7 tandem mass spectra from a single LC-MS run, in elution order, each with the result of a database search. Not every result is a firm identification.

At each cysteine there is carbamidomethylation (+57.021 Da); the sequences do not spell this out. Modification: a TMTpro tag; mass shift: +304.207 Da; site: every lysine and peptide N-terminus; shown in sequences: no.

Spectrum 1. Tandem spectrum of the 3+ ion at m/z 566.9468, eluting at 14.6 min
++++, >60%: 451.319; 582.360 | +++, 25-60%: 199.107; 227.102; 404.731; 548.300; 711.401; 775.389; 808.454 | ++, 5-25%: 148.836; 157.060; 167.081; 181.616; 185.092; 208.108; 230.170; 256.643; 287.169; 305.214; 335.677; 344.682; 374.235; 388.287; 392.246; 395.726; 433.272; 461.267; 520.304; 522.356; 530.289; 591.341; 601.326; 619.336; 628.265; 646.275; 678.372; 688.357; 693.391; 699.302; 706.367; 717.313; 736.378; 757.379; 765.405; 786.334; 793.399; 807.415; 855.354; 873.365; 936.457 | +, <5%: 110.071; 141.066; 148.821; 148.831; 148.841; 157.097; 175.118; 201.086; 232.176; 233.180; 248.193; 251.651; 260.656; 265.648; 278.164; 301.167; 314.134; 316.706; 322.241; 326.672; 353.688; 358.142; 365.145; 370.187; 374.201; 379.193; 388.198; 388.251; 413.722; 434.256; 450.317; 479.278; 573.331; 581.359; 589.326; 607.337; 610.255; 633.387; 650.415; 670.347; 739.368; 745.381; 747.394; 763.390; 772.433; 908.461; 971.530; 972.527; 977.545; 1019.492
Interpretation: SS[Phospho]SASSPEMK, 50%; else SSS[Phospho]ASSPEMK, 40%; else S[Phospho]SSASSPEMK, 5%
Assignments for the first candidate:
- SP-CO internal, 157.10
- SP-H2O internal, 167.08
- SP internal, 185.09
- PE-CO internal, 199.11
- PE internal, 227.10
- cleaved tag, 305.21
- SPE internal, 314.13
- PEM internal, 358.14
- b1, 392.25
- y4-H2O++, 395.73
- y4++, 404.73
- y1, 451.32
- b2-H3PO4, 461.27
- b3-H3PO4, 548.30
- y2, 582.36
- b4-H3PO4, 619.34
- b3-H2O, 628.27
- b3, 646.28
- y3-H2O, 693.39
- b4-H2O, 699.30
- b5-H3PO4, 706.37
- y3, 711.40
- b4, 717.31
- b5-H2O, 786.33
- b6-H3PO4, 793.40
- y4, 808.45
- b6-H2O, 873.37
- b8-H3PO4, 1019.49

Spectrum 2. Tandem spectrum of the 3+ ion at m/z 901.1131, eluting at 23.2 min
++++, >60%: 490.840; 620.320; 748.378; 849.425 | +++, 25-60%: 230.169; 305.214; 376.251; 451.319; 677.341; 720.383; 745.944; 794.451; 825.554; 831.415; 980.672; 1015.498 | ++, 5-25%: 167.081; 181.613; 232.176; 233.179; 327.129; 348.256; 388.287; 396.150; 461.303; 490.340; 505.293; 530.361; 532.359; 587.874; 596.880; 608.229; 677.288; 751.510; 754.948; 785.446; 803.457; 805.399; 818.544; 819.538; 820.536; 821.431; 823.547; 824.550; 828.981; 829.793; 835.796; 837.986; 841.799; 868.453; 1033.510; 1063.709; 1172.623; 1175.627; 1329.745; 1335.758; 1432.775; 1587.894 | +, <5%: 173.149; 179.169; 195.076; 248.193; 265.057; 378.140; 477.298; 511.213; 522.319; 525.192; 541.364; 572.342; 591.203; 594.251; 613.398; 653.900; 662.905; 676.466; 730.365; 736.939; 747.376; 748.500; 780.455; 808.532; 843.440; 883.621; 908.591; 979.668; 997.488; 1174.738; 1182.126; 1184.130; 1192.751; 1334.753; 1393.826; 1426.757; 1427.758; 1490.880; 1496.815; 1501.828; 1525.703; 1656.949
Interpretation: AEDGATPS[Phospho]PSNET[Phospho]PKK, 85%; else AEDGAT[Phospho]PSPSNET[Phospho]PKK, 15%
Assignments for the first candidate:
- PS[Phospho] internal, 265.06
- cleaved tag, 305.21
- a1, 348.26
- b1, 376.25
- y1, 451.32
- a2, 477.30
- y3++, 490.84
- b2, 505.29
- PK internal, 530.36
- y4-H3PO4++, 532.36
- y4-H2O++, 572.34
- y5-H3PO4++, 596.88
- b3, 620.32
- y6-H3PO4++, 653.90
- b4, 677.34
- a5, 720.38
- b5-H2O, 730.37
- y8-H3PO4++, 745.94
- b5, 748.38
- a6, 821.43
- b6-H2O, 831.42
- b6, 849.43
- p-H3PO4+++, 868.45
- y2, 883.62
- y3, 980.67
- b8-H3PO4, 1015.50
- y4-H3PO4, 1063.71
- y5-H3PO4, 1192.75
- y7-H3PO4, 1393.83
- y8-H3PO4, 1490.88

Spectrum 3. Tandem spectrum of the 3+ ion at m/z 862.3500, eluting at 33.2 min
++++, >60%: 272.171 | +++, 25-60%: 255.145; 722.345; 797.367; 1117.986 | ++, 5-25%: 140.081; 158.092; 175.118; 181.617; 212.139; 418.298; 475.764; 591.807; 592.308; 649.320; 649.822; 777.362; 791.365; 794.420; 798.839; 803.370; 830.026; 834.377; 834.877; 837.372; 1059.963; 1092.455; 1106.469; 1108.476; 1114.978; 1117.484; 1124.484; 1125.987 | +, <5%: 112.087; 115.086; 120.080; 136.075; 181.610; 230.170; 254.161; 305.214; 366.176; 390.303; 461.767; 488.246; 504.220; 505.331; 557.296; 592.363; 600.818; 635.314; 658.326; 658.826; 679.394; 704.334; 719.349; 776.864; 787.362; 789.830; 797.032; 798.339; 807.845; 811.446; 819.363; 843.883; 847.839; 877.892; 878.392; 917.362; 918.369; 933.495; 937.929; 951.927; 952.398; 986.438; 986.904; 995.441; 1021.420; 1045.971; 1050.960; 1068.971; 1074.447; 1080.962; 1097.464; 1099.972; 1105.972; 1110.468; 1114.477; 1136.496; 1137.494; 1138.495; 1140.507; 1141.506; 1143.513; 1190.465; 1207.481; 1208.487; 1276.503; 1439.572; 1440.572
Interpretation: LSSSDRYS[Phospho]DAS[Phospho]DDSFSEPR, 99%
Assignments:
- imm(R-NH3), 112.09
- imm(F), 120.08
- imm(Y), 136.08
- y1-NH3, 158.09
- y1, 175.12
- y2-H2O, 254.16
- y2-NH3, 255.15
- y2, 272.17
- cleaved tag, 305.21
- a1, 390.30
- b1, 418.30
- b6++, 475.76
- y4, 488.25
- b2, 505.33
- b7++, 557.30
- b8-H3PO4++, 591.81
- b8-H3PO4++ iso1, 592.31
- b3, 592.36
- y5, 635.31
- b9-H3PO4++, 649.32
- b9-H3PO4++ iso1, 649.82
- b4, 679.39
- y6-H2O, 704.33
- y6, 722.35
- b5, 794.42
- y7-H2O, 819.36
- y7, 837.37
- b6-NH3, 933.50
- y8, 952.40
- y9-H3PO4, 1021.42
- y10-H3PO4, 1092.46
- y11-H3PO4, 1207.48

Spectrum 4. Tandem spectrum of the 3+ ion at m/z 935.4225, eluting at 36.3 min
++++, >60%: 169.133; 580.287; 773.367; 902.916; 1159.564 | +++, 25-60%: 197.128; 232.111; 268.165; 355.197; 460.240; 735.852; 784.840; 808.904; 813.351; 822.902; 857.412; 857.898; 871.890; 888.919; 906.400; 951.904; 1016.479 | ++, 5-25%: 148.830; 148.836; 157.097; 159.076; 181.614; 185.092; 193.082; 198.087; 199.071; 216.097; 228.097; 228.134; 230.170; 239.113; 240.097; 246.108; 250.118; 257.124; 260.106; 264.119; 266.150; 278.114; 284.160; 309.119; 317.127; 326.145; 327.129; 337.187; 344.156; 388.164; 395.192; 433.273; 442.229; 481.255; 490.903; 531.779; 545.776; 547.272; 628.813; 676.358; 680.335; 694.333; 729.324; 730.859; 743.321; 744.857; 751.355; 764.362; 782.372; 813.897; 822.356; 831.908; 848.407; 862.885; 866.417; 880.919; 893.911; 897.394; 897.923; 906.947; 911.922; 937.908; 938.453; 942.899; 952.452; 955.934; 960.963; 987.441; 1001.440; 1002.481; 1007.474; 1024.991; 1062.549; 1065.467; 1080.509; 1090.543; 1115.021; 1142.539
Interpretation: QGADREES[Phospho]PMTGVCVQQSPVASS, 99%
Assignments:
- GV internal, 157.10
- TG internal, 159.08
- PV-CO internal, 169.13
- SP internal, 185.09
- y2, 193.08
- PV internal, 197.13
- QS-H2O internal, 198.09
- QS internal, 216.10
- VQ internal, 228.13
- VC-CO internal, 232.11
- y3-H2O, 246.11
- QQ internal, 257.12
- VC internal, 260.11
- y3, 264.12
- SPV-H2O internal, 266.15
- PVA internal, 268.17
- SPV internal, 284.16
- GVC internal, 317.13
- QQS-H2O internal, 326.15
- QQS internal, 344.16
- SPVA internal, 355.20
- CVQ internal, 388.16
- b1, 433.27
- y5-H2O, 442.23
- y5, 460.24
- b6++, 481.26
- b7++, 545.78
- y6, 547.27
- b8-H3PO4++, 580.29
- b9-H3PO4++, 628.81
- b4, 676.36
- b10-H3PO4++, 694.33
- b10++, 743.32
- b11-H3PO4++, 744.86
- b12-H3PO4++, 773.37
- b11-H2O++, 784.84
- b12-H2O++, 813.35
- b12++, 822.36
- b13-H3PO4++, 822.90
- b13-H2O++, 862.89
- b13++, 871.89
- b14-H3PO4++, 902.92
- b14-H2O++, 942.90
- b14++, 951.90
- b15-H3PO4++, 952.45
- b15++, 1001.44
- b16-H3PO4++, 1016.48
- a7, 1062.55
- b16++, 1065.47
- b17-H3PO4++, 1080.51
- b7, 1090.54
- b8-H3PO4, 1159.56

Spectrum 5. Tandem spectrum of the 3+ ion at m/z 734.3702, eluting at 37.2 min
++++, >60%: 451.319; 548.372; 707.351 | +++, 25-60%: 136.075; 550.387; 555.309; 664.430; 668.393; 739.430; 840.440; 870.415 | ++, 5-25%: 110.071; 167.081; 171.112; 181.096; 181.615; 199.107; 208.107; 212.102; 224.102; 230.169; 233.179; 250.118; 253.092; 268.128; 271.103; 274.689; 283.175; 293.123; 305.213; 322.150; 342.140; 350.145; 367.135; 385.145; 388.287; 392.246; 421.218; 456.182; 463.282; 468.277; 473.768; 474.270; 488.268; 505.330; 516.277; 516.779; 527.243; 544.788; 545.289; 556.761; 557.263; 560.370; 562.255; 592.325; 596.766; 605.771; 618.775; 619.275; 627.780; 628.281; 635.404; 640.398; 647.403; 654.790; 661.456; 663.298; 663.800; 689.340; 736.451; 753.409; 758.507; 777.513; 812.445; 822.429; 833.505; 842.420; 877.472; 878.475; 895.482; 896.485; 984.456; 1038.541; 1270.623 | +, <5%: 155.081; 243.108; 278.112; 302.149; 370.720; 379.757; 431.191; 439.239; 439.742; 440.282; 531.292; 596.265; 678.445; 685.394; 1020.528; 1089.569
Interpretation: YSPTSPTYS[Phospho]PTSPK, 95%
Assignments:
- imm(Y), 136.08
- y2++, 274.69
- cleaved tag, 305.21
- a1, 440.28
- y1, 451.32
- b1, 468.28
- y2, 548.37
- b2, 555.31
- y3, 635.40
- y4, 736.45
- b4, 753.41
- a5, 812.45
- b5-H2O, 822.43
- y5, 833.51
- b5, 840.44
- b7-H2O, 1020.53
- b7, 1038.54
- b9-H3PO4, 1270.62

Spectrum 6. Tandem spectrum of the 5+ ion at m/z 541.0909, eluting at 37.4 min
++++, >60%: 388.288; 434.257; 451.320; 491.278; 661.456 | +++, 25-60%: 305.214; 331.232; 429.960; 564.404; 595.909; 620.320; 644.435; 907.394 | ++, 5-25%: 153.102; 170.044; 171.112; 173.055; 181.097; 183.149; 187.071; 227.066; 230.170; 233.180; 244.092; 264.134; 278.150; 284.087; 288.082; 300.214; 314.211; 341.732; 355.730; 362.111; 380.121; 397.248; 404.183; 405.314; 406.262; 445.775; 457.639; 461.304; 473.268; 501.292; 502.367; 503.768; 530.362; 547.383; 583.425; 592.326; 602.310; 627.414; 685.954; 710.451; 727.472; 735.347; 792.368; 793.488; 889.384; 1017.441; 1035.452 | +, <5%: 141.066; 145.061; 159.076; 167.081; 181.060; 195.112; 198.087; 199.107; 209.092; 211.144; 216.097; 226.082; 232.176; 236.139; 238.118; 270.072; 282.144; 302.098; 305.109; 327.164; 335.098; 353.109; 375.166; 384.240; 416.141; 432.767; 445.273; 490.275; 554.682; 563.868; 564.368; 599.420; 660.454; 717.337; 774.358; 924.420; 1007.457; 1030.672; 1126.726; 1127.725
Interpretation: EGEDGDQPTT[Phospho]PPKPLK, 95%
Assignments:
- DG-CO internal, 145.06
- GE-CO internal, 159.08
- PT-CO internal, 171.11
- DG internal, 173.06
- PT-H2O internal, 181.10
- PL-CO internal, 183.15
- GE internal, 187.07
- PP internal, 195.11
- PT internal, 199.11
- PL internal, 211.14
- DQ-CO internal, 216.10
- DQ internal, 244.09
- GED-H2O internal, 284.09
- DGD internal, 288.08
- GED internal, 302.10
- cleaved tag, 305.21
- QPT internal, 327.16
- y3++, 331.23
- PTT[Phospho]-H2O internal, 362.11
- PTT[Phospho] internal, 380.12
- a1, 406.26
- DGDQ internal, 416.14
- y6+++, 429.96
- b1, 434.26
- y1, 451.32
- b2-H2O, 473.27
- b2, 491.28
- PK-CO internal, 502.37
- PK internal, 530.36
- y4++, 547.38
- y2, 564.40
- a3, 592.33
- y5++, 595.91
- b3-H2O, 602.31
- b3, 620.32
- PPK internal, 627.41
- y6++, 644.44
- y3, 661.46
- y7-H3PO4++, 685.95
- b4-H2O, 717.34
- b4, 735.35
- b5-H2O, 774.36
- b5, 792.37
- b6-H2O, 889.38
- b6, 907.39
- a7, 1007.46
- b7-H2O, 1017.44
- b7, 1035.45

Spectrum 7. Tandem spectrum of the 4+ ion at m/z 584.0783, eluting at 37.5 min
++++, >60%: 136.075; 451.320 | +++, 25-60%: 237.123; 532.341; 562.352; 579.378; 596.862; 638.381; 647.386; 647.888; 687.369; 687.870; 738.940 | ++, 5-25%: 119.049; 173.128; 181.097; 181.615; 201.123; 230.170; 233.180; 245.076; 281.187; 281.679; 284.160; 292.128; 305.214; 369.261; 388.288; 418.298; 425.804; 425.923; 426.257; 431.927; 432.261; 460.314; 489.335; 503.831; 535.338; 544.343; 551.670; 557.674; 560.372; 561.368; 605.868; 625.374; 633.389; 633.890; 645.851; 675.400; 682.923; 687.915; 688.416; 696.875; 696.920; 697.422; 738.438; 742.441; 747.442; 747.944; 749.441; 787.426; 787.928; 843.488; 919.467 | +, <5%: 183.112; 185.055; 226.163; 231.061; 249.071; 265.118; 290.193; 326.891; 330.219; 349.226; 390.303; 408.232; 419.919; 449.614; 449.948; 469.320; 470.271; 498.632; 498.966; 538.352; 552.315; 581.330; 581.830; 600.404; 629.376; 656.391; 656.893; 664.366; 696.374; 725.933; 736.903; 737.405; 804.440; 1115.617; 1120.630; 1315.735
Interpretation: KLS[Phospho]SGETVTYQK, 75%; else KLSS[Phospho]GETVTYQK, 25%
Assignments for the first candidate:
- imm(Y), 136.08
- TV-CO internal, 173.13
- TV-H2O internal, 183.11
- TV internal, 201.12
- y1++, 226.16
- TY-CO internal, 237.12
- TY internal, 265.12
- y2-NH3++, 281.68
- y2++, 290.19
- YQ internal, 292.13
- cleaved tag, 305.21
- b1++, 369.26
- b2++, 425.80
- y1, 451.32
- b3-H3PO4++, 460.31
- b4-H3PO4++, 503.83
- b5-H3PO4++, 532.34
- y2-H2O, 561.37
- y2-NH3, 562.35
- y2, 579.38
- b5++, 581.33
- b5++ iso1, 581.83
- b6-H3PO4++, 596.86
- b6++, 645.85
- b7-H3PO4++, 647.39
- b7-H3PO4++ iso1, 647.89
- b7-H2O++, 687.37
- b7-H2O++ iso1, 687.87
- b7++, 696.37
- b7++ iso1, 696.88
- b8-H3PO4++, 696.92
- b8-H2O++, 736.90
- b8-H2O++ iso1, 737.41
- y3, 742.44
- b9-H3PO4++, 747.44
- b9-H3PO4++ iso1, 747.94
- b9-H2O++, 787.43
- b9-H2O++ iso1, 787.93
- y4, 843.49

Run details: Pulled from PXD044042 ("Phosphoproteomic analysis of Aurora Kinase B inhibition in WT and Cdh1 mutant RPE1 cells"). Origin (species): Homo sapiens. Recorded for this sample: strain: RPE1; material: cells; tmt mix: wild type and Cdh1 mutant, barasertib and untreated. Enzyme: trypsin. Spectra were acquired by HCD fragmentation; the instrument was Orbitrap Eclipse.